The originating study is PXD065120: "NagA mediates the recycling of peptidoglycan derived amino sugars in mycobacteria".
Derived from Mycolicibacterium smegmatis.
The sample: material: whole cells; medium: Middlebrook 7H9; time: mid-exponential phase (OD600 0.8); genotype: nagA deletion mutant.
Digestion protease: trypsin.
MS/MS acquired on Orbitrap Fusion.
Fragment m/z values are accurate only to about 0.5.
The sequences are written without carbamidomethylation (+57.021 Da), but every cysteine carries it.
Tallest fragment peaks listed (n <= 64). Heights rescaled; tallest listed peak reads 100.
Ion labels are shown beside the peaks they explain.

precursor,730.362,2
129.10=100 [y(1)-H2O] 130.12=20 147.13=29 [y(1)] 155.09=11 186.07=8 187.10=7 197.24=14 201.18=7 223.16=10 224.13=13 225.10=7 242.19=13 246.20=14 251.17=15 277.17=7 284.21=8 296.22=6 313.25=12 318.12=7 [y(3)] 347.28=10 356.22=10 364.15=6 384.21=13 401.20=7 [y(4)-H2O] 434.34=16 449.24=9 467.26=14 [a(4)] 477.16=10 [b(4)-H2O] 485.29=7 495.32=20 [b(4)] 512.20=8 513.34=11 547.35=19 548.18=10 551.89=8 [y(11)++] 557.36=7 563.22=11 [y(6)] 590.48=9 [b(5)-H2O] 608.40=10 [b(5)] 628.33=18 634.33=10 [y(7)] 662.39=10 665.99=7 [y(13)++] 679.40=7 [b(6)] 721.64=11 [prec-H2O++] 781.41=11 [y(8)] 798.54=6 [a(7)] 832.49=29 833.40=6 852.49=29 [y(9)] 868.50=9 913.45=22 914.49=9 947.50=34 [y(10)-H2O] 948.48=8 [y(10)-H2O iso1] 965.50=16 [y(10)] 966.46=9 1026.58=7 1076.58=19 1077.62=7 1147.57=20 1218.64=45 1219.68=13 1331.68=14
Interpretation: EDLHLAFASGTGNK
Confidence: very strong
Chemical formula: C63H98N18O22; Calculated monoisotopic mass: 1458.7103 Da; Explained intensity: 40%; Bond coverage: 9 of 13; Order not fixed by the main ion series: D2-L3, S9-T11, G12-N13